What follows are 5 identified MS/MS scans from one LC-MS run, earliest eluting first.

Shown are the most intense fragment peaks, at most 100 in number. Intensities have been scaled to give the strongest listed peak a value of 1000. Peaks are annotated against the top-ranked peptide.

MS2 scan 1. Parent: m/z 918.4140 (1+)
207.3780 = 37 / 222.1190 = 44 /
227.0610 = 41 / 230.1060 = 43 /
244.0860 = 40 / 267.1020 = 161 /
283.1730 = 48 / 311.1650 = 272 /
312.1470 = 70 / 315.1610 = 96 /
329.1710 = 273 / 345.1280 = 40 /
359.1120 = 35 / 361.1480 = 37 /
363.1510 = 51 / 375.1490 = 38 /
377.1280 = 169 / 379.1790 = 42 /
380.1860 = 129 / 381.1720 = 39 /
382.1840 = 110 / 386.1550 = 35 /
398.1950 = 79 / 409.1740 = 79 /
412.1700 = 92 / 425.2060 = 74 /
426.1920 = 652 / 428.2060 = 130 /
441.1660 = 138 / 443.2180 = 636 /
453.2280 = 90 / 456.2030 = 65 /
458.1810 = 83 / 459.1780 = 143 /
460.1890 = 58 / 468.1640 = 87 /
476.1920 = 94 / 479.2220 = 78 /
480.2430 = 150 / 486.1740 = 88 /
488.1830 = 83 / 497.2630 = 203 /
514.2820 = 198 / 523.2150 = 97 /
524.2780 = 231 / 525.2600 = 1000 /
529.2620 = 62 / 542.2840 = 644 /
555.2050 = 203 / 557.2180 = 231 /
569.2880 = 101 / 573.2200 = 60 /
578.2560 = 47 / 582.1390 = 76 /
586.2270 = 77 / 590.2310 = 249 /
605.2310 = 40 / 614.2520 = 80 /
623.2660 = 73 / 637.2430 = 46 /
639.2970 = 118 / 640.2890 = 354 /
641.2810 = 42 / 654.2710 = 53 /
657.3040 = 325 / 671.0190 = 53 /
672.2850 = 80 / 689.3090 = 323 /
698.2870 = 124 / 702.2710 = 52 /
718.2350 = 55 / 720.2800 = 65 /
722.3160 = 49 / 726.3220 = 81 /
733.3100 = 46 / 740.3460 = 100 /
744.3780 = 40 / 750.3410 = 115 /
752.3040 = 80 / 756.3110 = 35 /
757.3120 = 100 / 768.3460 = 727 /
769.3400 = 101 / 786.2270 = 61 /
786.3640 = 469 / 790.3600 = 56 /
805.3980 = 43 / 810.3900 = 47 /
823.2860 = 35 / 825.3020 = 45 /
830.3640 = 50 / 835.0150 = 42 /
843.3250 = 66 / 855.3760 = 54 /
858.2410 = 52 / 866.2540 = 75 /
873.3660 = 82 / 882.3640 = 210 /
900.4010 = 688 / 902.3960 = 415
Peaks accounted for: 377.1280 = y3 | 476.1920 = y4 | 590.2310 = y5 | 689.3090 = y6 | 790.3600 = y7 | 230.1060 = b2 | 329.1710 = b3 | 443.2180 = b4 | 542.2840 = b5 | 657.3040 = b6 | 786.3640 = b7 | 244.0860 = y2-H2O | 359.1120 = y3-H2O | 458.1810 = y4-H2O | 459.1780 = y4-NH3 | 573.2200 = y5-NH3 | 672.2850 = y6-NH3 | 425.2060 = b4-H2O | 426.1920 = b4-NH3 | 524.2780 = b5-H2O | 525.2600 = b5-NH3 | 639.2970 = b6-H2O | 640.2890 = b6-NH3 | 768.3460 = b7-H2O | 769.3400 = b7-NH3 | 900.4010 = p-H2O | 315.1610 = TVN internal | 428.2060 = VNVD internal | 460.1890 = y4-NH3 13C
Peptide candidates:
1) QTVNVDEN (prob. 0.99)
Modified residues: none | Matched intensity: 57% | Cleavages seen: 7 of 7

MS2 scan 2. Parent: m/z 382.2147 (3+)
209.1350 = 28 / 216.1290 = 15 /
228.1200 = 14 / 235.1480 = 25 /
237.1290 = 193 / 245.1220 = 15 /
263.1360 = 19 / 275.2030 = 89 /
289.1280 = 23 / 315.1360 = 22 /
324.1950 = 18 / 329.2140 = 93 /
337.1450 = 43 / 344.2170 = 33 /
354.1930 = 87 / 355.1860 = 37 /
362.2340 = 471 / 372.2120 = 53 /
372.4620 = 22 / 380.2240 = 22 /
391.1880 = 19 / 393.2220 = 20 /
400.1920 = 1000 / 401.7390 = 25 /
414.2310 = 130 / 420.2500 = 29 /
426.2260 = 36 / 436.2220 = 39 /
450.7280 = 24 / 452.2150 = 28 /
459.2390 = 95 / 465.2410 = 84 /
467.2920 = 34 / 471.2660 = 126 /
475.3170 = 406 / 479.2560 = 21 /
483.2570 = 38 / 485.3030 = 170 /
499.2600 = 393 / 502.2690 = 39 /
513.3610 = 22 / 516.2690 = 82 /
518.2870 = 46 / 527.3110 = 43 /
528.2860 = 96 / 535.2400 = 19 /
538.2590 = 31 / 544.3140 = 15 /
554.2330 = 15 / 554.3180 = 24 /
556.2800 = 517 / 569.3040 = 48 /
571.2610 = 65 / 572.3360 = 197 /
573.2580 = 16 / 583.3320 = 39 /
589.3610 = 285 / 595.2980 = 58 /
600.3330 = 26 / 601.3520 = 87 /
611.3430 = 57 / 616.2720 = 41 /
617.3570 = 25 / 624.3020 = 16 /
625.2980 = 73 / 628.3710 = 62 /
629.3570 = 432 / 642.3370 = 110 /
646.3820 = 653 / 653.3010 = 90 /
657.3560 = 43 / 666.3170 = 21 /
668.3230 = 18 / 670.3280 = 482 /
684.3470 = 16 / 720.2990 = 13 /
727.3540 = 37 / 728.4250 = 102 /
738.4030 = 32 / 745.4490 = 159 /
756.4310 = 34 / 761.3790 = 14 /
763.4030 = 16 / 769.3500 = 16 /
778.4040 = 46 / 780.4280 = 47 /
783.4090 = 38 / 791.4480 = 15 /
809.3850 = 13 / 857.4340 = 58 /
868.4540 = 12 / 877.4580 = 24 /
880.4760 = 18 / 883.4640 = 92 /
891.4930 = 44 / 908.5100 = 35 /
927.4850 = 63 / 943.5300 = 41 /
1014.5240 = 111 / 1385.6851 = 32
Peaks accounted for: 275.2030 = y2 | 362.2340 = y3 | 475.3170 = y4 | 589.3610 = y5 | 646.3820 = y6 | 745.4490 = y7 | 908.5100 = y8 | 237.1290 = b2 | 400.1920 = b3 | 499.2600 = b4 | 556.2800 = b5 | 670.3280 = b6 | 783.4090 = b7 | 572.3360 = y5-NH3 | 628.3710 = y6-H2O | 629.3570 = y6-NH3 | 728.4250 = y7-NH3 | 891.4930 = y8-NH3 | 653.3010 = b6-NH3 | 209.1350 = a2 | 471.2660 = a4 | 528.2860 = a5 | 642.3370 = a6 | 216.1290 = SK internal | 263.1360 = VY internal | 329.2140 = ISK internal
Peptide candidates:
1) HVYVGNISKK (prob. 0.99)
Modified residues: none | Matched intensity: 68% | Cleavages seen: 7 of 9

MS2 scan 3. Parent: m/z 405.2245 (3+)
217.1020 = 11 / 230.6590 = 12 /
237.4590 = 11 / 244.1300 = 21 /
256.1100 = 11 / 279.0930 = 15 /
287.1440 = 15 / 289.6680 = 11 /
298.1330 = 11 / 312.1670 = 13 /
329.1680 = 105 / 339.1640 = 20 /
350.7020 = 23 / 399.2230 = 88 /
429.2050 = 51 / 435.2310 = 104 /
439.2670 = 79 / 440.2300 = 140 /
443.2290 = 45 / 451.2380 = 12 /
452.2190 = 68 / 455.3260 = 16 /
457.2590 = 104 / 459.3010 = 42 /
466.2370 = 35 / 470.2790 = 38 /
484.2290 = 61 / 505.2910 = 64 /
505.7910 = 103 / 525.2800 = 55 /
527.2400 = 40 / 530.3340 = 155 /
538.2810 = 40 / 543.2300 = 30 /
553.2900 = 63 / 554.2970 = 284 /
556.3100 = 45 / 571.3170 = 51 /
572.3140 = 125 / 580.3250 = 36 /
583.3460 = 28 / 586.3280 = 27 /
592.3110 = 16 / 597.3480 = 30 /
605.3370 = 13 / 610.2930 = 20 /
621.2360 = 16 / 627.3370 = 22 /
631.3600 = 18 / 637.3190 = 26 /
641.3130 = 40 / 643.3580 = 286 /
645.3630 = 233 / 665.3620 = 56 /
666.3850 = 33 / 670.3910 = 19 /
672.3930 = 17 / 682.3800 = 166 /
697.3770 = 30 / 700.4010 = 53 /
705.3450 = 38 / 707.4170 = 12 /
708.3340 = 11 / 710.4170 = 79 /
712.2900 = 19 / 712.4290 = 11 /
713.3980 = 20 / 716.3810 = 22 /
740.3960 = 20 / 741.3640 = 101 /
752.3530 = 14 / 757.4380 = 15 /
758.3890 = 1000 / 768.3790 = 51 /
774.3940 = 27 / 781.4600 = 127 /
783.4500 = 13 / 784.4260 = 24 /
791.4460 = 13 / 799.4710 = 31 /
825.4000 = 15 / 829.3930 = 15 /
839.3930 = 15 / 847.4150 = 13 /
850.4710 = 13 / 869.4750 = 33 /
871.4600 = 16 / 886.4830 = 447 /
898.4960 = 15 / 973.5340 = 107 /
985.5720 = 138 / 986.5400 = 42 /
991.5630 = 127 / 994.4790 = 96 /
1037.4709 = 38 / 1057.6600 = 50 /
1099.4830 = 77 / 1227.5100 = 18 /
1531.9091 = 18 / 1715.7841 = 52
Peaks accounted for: 586.3280 = y4 | 643.3580 = y5 | 758.3890 = y6 | 886.4830 = y7 | 985.5720 = y8 | 571.3170 = b5 | 784.4260 = b7 | 505.2910 = b9^2 | 740.3960 = y6-H2O | 741.3640 = y6-NH3 | 869.4750 = y7-NH3 | 435.2310 = y7-NH3^2 | 439.2670 = b4-NH3 | 553.2900 = b5-H2O | 554.2970 = b5-NH3 | 991.5630 = b9-H2O | 399.2230 = p-H2O^3 | 244.1300 = KD internal
Peptide candidates:
1) EVVKDGRPKW (prob. 0.99)
Modified residues: none | Matched intensity: 46% | Cleavages seen: 7 of 9

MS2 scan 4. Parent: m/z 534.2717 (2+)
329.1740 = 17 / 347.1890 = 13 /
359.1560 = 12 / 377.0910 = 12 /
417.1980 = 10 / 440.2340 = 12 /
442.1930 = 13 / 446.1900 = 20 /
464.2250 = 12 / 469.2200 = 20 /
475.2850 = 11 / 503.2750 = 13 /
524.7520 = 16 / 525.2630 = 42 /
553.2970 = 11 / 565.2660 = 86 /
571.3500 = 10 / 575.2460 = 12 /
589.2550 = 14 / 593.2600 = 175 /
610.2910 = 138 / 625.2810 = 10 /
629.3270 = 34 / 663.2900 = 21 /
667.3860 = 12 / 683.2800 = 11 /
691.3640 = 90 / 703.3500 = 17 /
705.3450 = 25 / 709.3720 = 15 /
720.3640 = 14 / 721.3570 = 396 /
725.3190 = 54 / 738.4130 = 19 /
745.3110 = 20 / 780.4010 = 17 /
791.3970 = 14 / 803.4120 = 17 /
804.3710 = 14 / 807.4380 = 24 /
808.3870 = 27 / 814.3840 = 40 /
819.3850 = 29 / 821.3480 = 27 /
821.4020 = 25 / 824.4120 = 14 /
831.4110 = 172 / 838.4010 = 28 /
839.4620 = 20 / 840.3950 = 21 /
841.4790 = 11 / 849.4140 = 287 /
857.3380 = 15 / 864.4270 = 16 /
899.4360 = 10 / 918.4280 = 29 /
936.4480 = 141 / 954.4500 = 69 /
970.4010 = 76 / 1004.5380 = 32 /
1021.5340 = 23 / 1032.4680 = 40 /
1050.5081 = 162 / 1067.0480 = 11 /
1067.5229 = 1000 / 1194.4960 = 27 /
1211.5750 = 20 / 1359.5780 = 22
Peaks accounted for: 347.1890 = y3 | 475.2850 = y4 | 709.3720 = y6 | 824.4120 = y7 | 359.1560 = b3 | 446.1900 = b4 | 593.2600 = b5 | 721.3570 = b6 | 849.4140 = b7 | 936.4480 = b8 | 329.1740 = y3-H2O | 691.3640 = y6-H2O | 575.2460 = b5-H2O | 703.3500 = b6-H2O | 831.4110 = b7-H2O | 918.4280 = b8-H2O | 565.2660 = a5 | 525.2630 = p-H2O^2
Peptide candidates:
1) SRDSFKQSL (prob. 0.99)
Modified residues: none | Matched intensity: 40% | Cleavages seen: 7 of 8

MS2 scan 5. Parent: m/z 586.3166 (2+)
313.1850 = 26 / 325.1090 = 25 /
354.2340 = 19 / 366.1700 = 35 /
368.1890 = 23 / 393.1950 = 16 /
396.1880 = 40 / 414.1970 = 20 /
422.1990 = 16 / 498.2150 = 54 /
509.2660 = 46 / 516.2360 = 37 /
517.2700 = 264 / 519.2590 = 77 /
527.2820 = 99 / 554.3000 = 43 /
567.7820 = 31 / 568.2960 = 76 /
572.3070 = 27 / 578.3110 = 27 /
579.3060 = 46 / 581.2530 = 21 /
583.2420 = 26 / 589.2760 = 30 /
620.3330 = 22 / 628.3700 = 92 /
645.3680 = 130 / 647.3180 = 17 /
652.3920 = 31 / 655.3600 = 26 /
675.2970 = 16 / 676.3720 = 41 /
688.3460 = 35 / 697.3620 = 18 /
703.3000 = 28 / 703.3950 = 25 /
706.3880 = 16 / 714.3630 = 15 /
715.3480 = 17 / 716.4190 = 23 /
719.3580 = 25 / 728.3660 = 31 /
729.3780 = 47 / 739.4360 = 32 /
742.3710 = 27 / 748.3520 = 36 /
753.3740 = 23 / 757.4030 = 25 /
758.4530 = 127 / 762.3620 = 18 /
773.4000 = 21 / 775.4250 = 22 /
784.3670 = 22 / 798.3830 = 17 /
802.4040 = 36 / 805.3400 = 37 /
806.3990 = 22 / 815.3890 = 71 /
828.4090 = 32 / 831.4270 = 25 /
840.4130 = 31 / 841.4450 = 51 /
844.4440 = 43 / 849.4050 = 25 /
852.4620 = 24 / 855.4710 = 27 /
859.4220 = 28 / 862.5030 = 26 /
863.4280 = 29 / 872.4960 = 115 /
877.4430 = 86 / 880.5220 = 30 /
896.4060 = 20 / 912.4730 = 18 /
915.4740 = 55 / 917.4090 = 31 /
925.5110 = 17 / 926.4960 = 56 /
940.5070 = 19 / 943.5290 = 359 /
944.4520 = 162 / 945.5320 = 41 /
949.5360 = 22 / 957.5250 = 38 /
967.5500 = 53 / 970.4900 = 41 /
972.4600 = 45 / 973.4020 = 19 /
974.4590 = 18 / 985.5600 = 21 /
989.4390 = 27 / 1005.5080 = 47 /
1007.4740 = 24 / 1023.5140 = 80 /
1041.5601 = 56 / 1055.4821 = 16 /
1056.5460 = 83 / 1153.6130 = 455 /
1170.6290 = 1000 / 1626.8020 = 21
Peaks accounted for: 517.2700 = y4 | 645.3680 = y5 | 758.4530 = y6 | 872.4960 = y7 | 943.5290 = y8 | 414.1970 = b4 | 527.2820 = b5 | 880.5220 = b8 | 967.5500 = b9 | 855.4710 = y7-NH3 | 925.5110 = y8-H2O | 926.4960 = y8-NH3 | 396.1880 = b4-H2O | 509.2660 = b5-H2O | 862.5030 = b8-H2O | 949.5360 = b9-H2O | 313.1850 = PKS internal
Peptide candidates:
1) EVANLKPKSW (prob. 0.90)
Modified residues: none | Matched intensity: 25% | Cleavages seen: 7 of 9

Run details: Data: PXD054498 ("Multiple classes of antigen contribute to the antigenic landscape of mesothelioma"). In terms of species, the sample is from Homo sapiens. Experimental condition: material: pleural effusion cells; clinical group: epithelioid malignant pleural mesothelioma; extract: HLA class I peptides (W6/32 immunoprecipitation). The analysis was done without digesting the sample with a protease. The data come from Bruker Daltonics timsTOF series.